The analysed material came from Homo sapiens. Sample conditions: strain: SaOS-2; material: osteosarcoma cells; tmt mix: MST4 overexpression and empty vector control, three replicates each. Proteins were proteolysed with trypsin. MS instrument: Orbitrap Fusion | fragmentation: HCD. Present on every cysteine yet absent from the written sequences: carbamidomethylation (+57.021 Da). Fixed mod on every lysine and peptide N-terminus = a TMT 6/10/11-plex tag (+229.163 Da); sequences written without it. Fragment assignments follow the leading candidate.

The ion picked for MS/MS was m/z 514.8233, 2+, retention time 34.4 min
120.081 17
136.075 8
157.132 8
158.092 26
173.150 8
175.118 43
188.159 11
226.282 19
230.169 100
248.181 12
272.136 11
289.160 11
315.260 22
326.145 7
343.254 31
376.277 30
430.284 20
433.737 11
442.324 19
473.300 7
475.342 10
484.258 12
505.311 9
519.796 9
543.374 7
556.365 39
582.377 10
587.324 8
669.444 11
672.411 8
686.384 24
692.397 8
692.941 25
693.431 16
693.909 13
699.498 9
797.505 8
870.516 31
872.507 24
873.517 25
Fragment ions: 230.169 [tag ion]; 175.118 [y1]; 556.365 [b3]; 343.254 [b1]; 158.092 [y1-NH3]; 686.384 [y6]; 315.260 [a1]; 442.324 [b2]; 669.444 [b4]; 587.324 [y5]; 797.505 [b5]
Sequence: IVNLQGR
Estimated probability: 98%
Precursor mass error: -2.0 ppm
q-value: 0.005
From protein: Mitogen-activated protein kinase kinase kinase kinase 3 (MAP4K3, Q8IVH8)
Residues: 797-803
Taxon: Homo sapiens
Order not fixed by the main ion series: none